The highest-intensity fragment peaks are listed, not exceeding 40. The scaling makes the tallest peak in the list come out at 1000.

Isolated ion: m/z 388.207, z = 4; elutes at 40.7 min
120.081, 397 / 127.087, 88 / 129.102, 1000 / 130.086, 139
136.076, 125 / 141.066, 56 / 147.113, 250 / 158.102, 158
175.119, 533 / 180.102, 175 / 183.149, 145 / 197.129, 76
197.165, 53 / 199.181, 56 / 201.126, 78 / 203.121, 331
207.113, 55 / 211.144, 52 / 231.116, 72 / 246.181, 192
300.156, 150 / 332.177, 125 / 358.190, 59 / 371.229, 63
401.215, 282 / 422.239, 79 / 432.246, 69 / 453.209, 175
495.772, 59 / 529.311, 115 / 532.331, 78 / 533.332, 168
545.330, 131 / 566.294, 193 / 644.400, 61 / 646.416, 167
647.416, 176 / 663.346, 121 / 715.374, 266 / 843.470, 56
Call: LM[Oxidation]ADLFKGEKPER (prob. 99%)
Mods: oxidation on M2
Theoretical neutral mass: 1548.7970 Da
Intensity explained: 34%
Protein match: Uncharacterized protein (TDE_2293, Q73KC5)
Organism: Treponema denticola
Order not shown by the fragments: L1-L5, G8-E9, P11-E12
Peak labels: 120.081 [F immonium]; 175.119 [y1]; 197.129 [b2-CH4SO]; 300.156 [internal ADL]; 358.190 [y6++]; 401.215 [y3]; 422.239 [y7++]; 495.772 [y8++]; 529.311 [y4]; 566.294 [b10-H2O++]; 715.374 [y6]; 843.470 [y7]

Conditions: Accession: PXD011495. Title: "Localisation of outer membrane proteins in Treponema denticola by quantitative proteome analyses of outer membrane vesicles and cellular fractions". This sample is of Treponema denticola ATCC 35405 origin. Sample conditions: strain: ATCC 35405. Cleavage enzyme: trypsin. The mass spectrometer used was Q Exactive, with HCD as the fragmentation method.